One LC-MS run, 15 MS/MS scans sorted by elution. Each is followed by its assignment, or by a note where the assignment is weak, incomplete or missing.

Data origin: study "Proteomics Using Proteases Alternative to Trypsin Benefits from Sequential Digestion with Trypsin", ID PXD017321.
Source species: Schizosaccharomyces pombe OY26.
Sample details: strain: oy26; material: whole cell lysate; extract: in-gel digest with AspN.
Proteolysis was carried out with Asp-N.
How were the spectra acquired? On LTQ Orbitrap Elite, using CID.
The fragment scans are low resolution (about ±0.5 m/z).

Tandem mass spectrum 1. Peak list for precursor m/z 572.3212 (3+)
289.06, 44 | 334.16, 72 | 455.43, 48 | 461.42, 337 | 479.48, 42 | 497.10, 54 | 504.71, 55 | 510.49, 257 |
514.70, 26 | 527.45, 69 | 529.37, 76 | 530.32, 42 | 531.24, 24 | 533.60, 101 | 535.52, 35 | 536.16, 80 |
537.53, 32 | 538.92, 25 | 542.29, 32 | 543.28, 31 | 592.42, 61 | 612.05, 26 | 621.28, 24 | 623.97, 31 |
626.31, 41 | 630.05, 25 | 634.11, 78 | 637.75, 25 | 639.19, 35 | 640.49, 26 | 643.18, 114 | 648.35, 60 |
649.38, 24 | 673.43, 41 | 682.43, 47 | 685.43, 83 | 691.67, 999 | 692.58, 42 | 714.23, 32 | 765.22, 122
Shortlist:
1. DAFPTLLSKTGPSKPR [90%]
Formula: C77H127N21O23; Intensity explained: 57%
Fragment matches: 592.42 = y11^2 | 643.18 = y12^2 | 691.67 = y13^2 | 461.42 = y13^3 | 765.22 = y14^2 | 510.49 = y14^3 | 334.16 = b3

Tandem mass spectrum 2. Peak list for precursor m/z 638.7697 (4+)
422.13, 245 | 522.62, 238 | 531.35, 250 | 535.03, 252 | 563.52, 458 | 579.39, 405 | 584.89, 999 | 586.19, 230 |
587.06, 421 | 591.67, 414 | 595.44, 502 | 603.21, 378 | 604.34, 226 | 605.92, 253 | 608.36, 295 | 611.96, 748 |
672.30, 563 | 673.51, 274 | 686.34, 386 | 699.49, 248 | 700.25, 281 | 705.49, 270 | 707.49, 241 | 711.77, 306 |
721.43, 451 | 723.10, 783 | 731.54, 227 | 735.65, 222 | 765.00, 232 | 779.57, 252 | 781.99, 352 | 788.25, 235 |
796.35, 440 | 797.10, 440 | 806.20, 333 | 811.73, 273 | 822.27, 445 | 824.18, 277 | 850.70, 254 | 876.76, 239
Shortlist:
1. DRVGVKWMNSSC[Carbamidomethyl]GNC[Carbamidomethyl]EYC[Carbamidomethyl]MKA [70%]
Fragment matches: 672.30 = y5 | 796.35 = b14^2 | 876.76 = b15^2 | 584.89 = b15^3

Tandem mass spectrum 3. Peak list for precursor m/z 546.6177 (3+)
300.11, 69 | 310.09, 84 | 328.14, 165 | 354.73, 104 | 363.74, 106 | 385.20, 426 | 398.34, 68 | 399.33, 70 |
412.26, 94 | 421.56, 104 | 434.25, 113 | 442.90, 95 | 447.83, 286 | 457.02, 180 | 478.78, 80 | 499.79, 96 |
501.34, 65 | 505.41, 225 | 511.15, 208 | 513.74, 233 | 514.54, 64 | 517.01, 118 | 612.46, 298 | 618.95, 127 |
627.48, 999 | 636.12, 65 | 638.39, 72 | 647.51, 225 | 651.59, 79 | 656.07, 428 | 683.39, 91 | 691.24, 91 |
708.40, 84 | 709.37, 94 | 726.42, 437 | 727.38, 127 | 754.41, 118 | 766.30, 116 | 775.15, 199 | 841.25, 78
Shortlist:
1. [Delta:H(2)C(2)]-DWGKAVASANARPPTA [80%]
Fragment matches: 612.46 = y6 | 726.42 = y7 | 363.74 = y7^2 | 399.33 = y8^2 | 442.90 = y9^2 | 656.07 = y14^2 | 328.14 = b2 | 683.39 = b6 | 754.41 = b7 | 421.56 = b8^2 | 457.02 = b9^2 | 513.74 = b10^2 | 775.15 = b15^2 | 708.40 = y7-18 | 709.37 = y7-17 | 310.09 = b2-18 | 447.83 = b9-18^2 | 300.11 = a2 | 385.20 = y4 or b3 | 627.48 = y13^2 or b12^2 | 727.38 = y7 M+1

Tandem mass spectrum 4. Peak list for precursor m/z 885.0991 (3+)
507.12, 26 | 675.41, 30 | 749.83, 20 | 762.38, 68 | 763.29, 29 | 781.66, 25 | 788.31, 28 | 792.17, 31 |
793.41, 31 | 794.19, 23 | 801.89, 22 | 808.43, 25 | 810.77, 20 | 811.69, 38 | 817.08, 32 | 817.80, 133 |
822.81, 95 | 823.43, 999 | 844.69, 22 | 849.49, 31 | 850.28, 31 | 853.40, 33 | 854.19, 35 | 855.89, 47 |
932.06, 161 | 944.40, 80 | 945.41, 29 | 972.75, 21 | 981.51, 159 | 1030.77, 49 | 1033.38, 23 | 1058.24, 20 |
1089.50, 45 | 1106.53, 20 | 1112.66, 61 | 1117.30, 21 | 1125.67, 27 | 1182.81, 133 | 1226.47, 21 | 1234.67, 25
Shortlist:
1. DAPM[Oxidation]YVVGVNEEKFNPSEKVISNA [90%]
Formula: C116H181N29O40S; Intensity explained: 48%
Fragment matches: 944.40 = y9 | 853.40 = y15^2 | 823.43 = y22^3 | 792.17 = b7 | 1125.67 = b20^2 | 817.80 = b22^3 or y22-17^3 | 945.41 = y9 M+1

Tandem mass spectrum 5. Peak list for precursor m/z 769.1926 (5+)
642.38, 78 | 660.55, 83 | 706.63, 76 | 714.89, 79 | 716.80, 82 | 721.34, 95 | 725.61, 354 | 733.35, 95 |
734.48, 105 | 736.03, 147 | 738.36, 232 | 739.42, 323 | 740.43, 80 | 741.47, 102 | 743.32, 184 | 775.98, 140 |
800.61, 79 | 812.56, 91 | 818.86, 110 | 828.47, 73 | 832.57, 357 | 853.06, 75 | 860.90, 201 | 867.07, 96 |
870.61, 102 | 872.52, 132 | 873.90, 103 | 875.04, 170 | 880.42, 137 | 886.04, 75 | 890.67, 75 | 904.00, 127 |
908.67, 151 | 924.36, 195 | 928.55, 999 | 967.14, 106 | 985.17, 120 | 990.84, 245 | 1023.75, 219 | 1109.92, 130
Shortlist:
1. DKHGVQAKAYSC[Carbamidomethyl]PIENRSAVIETTNQAVEELGGRL selected as M+1 [90%]
Formula: C162H266N50O56S; Intensity explained: 3%
Fragment matches: 872.52 = y8 | 800.61 = y22^3

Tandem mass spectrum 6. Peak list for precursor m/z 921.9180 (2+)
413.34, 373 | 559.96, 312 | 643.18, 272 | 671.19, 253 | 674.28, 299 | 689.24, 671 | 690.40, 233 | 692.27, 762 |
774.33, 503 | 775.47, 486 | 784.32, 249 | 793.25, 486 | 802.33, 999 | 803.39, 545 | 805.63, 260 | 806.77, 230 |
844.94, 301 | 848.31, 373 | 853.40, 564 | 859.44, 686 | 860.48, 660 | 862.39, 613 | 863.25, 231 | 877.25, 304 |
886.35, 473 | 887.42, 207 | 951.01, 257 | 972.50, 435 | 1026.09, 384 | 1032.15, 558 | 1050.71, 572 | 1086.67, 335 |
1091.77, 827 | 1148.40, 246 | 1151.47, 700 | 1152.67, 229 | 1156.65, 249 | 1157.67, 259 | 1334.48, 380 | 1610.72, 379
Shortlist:
1. DKYEGVTEPEGEFELT [90%]
Formula: C81H119N17O32; Intensity explained: 27%
Fragment matches: 1050.71 = y9 | 1151.47 = y10 | 692.27 = b6 | 793.25 = b7 | 1148.40 = b10 | 1334.48 = b12 | 1610.72 = b14 | 862.39 = b15^2 | 674.28 = b6-18 | 1152.67 = y10 M+1

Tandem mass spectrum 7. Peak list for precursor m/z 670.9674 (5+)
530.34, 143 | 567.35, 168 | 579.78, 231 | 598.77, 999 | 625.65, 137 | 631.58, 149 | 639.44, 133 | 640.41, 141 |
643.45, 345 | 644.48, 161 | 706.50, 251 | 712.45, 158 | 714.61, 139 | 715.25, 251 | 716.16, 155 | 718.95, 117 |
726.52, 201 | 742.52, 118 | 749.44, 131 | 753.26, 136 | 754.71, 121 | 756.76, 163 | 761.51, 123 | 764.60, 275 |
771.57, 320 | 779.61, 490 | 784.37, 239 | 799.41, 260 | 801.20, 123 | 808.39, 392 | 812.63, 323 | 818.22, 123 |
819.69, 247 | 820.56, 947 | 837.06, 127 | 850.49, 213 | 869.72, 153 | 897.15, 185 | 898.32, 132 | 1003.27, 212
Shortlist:
1. DWVKSKVSASQEPDGPPISKEEAIKLLERL selected as M+1 [90%]
Formula: C149H245N39O48; Intensity explained: 34%
Fragment matches: 530.34 = y4 | 643.45 = y5 | 771.57 = y6 | 897.15 = y16^2 | 598.77 = y16^3 | 1003.27 = y18^2 | 779.61 = b14^2 | 808.39 = b15^2 | 644.48 = y5 M+1

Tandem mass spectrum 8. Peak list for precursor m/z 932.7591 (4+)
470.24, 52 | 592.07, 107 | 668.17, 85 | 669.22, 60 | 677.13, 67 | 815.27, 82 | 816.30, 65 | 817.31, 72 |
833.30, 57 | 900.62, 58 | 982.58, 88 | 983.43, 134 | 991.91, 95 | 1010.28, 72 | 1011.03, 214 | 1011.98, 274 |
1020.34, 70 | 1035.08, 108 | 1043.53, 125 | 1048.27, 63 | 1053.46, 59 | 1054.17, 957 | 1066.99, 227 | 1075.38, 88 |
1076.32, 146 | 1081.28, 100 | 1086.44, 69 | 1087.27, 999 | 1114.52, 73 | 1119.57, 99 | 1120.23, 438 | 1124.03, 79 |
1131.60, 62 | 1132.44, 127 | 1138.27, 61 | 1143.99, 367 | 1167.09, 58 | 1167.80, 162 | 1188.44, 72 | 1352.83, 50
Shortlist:
1. DLAAVVGEDVGRVAILQGPMAAKHSTKVNEPAKELL selected as M+1 [40%]
2. DLAAVVGEDVGRVAILQ[Deamidated]GPMAAKHSTKVNEPAKELL [20%]
3. DLAAVVGEDVGRVAILQGPMAAKHSTKVN[Deamidated]EPAKELL [10%]
Fragment matches for the leading candidate: 833.30 = y15^2 | 982.58 = y18^2 | 1011.03 = y19^2 | 1075.38 = y20^2 | 1188.44 = y22^2 | 991.91 = y28^3 | 1119.57 = y32^3 | 1167.09 = y34^3 | 470.24 = b5 | 592.07 = b12^2 | 1352.83 = b14 | 677.13 = b14^2 | 1076.32 = b32^3

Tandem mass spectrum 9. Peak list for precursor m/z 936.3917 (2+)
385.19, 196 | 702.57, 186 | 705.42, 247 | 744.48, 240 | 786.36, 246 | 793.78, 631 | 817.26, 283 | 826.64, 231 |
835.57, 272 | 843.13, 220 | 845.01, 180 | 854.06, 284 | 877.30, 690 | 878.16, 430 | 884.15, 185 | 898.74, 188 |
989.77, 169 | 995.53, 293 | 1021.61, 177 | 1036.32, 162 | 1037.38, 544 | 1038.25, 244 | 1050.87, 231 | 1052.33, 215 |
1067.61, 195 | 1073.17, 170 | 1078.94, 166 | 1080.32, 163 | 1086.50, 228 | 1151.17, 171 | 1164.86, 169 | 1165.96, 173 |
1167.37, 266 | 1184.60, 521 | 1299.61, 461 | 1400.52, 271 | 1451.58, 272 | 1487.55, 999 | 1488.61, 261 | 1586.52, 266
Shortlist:
1. DAVVSTDFC[Carbamidomethyl]GDN[Deamidated]HSSIF [85%]
Formula: C79H114N20O31S; Intensity explained: 64%
Fragment matches: 705.42 = y6 | 877.30 = y8 | 1037.38 = y9 | 1184.60 = y10 | 1299.61 = y11 | 1400.52 = y12 | 1487.55 = y13 | 744.48 = y13^2 | 1586.52 = y14 | 793.78 = y14^2 | 385.19 = b4 | 835.57 = b8 | 995.53 = b9 | 1052.33 = b10 | 1167.37 = b11 | 854.06 = b16^2 | 817.26 = b8-18 | 878.16 = y8 M+1 | 1038.25 = y9 M+1

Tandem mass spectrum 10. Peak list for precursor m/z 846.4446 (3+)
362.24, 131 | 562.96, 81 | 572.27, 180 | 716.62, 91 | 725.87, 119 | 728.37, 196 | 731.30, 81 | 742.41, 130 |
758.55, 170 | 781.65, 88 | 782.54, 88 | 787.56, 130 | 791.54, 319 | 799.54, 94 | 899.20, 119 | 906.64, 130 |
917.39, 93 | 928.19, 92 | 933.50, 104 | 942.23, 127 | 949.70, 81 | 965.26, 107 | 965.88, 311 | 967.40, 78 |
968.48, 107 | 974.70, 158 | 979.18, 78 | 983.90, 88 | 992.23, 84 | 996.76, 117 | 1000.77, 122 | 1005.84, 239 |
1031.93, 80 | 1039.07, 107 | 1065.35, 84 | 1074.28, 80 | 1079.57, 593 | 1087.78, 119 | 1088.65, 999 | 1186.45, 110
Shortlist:
1. DEYEKQLVHVFANSSTVKVPVF selected as M+1 [85%]
Formula: C117H178N28O35; Intensity explained: 28%
Fragment matches: 362.24 = y3 | 1000.77 = y18^2 | 1065.35 = y19^2 | 906.64 = b7 | 1005.84 = b8 | 787.56 = b13^2 | 974.70 = b17^2 | 1186.45 = b21^2 | 791.54 = b21^3 | 965.88 = b17-18^2

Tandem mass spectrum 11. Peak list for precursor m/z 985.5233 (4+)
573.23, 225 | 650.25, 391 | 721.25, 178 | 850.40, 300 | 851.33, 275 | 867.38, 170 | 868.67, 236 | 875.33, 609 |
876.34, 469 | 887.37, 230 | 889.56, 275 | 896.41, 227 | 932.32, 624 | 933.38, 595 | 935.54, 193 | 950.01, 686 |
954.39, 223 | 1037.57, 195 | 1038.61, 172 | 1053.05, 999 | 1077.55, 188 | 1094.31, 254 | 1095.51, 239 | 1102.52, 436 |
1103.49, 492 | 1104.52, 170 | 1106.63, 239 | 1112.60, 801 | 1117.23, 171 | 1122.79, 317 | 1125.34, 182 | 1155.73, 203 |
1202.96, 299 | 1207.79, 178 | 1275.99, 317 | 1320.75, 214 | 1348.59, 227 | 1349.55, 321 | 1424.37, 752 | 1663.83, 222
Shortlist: unknown

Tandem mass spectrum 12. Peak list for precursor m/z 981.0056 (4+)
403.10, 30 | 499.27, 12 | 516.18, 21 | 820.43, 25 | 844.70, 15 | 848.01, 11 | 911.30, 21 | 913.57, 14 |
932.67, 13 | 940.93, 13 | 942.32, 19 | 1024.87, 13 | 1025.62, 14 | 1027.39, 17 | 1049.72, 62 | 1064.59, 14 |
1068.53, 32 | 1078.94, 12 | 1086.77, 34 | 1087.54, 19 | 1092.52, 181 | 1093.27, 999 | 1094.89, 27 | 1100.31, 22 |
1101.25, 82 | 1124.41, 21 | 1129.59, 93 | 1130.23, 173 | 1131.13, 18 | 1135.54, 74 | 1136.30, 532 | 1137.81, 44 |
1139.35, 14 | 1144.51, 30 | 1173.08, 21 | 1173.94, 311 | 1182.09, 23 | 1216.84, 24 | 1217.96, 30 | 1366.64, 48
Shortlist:
1. DNTATSIAASTM[Oxidation]KNELNHLASTVKDPLAKKAFQKEM selected as M+1 [40%]
2. DNTATSIAASTMKNELNHLASTVKDPLAKKAFQKEM[Oxidation] selected as M+1 [20%]
Too few site-determining ions to place the modification firmly.
Fragment matches for the leading candidate: 911.30 = y16^2 | 1049.72 = y28^3 | 1173.94 = y32^3 | 1144.51 = b22^2 | 1129.59 = b32^3 | 1135.54 = b22-18^2

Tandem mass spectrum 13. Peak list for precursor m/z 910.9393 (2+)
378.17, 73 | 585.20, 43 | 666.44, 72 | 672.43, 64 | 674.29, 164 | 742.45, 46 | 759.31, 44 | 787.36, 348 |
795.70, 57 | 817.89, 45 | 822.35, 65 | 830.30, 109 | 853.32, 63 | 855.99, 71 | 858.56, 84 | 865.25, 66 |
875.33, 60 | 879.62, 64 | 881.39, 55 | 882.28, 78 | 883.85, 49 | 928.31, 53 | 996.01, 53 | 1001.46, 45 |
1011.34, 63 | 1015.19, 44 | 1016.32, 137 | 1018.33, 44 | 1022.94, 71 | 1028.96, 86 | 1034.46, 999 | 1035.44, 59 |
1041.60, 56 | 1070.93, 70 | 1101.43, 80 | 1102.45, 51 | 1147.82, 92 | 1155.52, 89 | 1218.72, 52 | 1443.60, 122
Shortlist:
1. DAWVMALPN[Deamidated]GVC[Carbamidomethyl]KPYV [95%]
Formula: C83H125N19O23S2; Intensity explained: 56%
Fragment matches: 378.17 = y3 | 666.44 = y5 | 822.35 = y7 | 1034.46 = y9 | 1218.72 = y11 | 817.89 = y14^2 | 853.32 = y15^2 | 674.29 = b6 | 787.36 = b7 | 1155.52 = b11 | 1443.60 = b13 | 585.20 = b5-18 | 759.31 = a7 | 1035.44 = y9 M+1

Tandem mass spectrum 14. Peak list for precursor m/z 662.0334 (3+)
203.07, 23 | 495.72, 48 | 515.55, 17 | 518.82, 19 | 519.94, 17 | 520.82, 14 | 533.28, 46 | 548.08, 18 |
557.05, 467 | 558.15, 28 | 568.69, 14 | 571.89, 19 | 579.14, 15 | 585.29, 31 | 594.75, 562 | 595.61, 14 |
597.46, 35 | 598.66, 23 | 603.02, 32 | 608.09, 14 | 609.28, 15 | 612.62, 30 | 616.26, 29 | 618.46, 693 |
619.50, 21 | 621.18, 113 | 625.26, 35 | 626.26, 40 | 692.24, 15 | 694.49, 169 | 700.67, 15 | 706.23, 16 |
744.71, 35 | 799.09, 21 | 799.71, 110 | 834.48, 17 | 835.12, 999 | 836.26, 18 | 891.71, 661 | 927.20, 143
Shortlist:
1. DNARKASATN[Deamidated]PLFPLAIAL [55%]
2. DN[Deamidated]ARKASATNPLFPLAIAL [20%]
Too few site-determining ions to place the modification firmly.
Fragment matches for the leading candidate: 203.07 = y2 | 597.46 = y6 | 744.71 = y7 | 585.29 = b5 | 621.18 = b12^2 | 694.49 = b13^2 | 495.72 = b14^3 | 799.71 = b15^2 | 835.12 = b16^2 | 557.05 = b16^3 | 891.71 = b17^2 | 594.75 = b17^3 | 927.20 = b18^2 | 618.46 = b18^3

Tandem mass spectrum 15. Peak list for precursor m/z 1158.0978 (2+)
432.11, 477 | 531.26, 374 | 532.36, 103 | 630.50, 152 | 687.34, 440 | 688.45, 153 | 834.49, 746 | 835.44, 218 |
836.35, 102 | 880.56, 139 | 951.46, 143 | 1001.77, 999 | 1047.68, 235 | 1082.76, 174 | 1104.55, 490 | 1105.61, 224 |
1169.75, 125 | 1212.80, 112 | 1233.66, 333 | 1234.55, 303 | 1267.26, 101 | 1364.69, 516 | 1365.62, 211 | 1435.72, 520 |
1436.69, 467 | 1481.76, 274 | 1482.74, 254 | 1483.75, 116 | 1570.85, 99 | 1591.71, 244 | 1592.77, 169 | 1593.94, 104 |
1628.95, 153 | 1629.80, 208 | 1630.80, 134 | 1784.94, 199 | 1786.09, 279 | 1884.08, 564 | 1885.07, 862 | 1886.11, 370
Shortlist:
1. DVVPLSLGVAMEGNVFGVVC[Carbamidomethyl]PR [99%]
Formula: C102H167N27O30S2; Intensity explained: 78%
Fragment matches: 432.11 = y3 | 531.26 = y4 | 630.50 = y5 | 687.34 = y6 | 834.49 = y7 | 1047.68 = y9 | 1104.55 = y10 | 1233.66 = y11 | 1364.69 = y12 | 1435.72 = y13 | 1591.71 = y15 | 1001.77 = y19^2 | 880.56 = b9 | 951.46 = b10 | 1082.76 = b11 | 1481.76 = b15 | 1628.95 = b16 | 1784.94 = b18 | 1884.08 = b19 | 532.36 = y4 M+1 | 688.45 = y6 M+1 | 835.44 = y7 M+1 | 1105.61 = y10 M+1 | 1234.55 = y11 M+1 | 1365.62 = y12 M+1 | 1436.69 = y13 M+1 | 1482.74 = b15 M+1 | 1592.77 = y15 M+1